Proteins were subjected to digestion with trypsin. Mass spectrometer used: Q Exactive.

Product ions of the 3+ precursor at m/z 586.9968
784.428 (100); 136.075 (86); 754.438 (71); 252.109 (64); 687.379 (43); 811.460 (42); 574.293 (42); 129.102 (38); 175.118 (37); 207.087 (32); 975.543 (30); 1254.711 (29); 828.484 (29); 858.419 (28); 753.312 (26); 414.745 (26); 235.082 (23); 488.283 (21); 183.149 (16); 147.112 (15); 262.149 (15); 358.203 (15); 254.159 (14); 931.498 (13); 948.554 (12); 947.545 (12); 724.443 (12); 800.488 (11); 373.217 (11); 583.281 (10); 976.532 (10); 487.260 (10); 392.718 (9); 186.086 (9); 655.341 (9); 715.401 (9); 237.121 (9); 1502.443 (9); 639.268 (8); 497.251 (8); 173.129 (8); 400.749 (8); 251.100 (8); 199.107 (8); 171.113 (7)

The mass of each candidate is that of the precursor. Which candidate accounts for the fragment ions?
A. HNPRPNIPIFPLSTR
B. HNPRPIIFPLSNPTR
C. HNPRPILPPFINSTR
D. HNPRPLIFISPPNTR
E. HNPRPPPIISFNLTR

The peptide is HNPRPIIFPLSNPTR (B).

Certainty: 99%
Identified fragments: 175.118 -> y1 | 373.217 -> y3 | 487.260 -> y4 | 574.293 -> y5 | 687.379 -> y6 | 784.428 -> y7 | 392.718 -> y7 2+ | 931.498 -> y8 | 1254.711 -> y11 | 754.438 -> y13 2+ | 811.460 -> y14 2+ | 252.109 -> b2 | 715.401 -> b6 | 358.203 -> b6 2+ | 828.484 -> b7 | 414.745 -> b7 2+ | 975.543 -> b8 | 488.283 -> b8 2+ | 235.082 -> b2-NH3 | 800.488 -> a7 | 171.113 -> PT-CO internal | 199.107 -> PT internal | 254.159 -> PR internal | 724.443 -> PRPIIF internal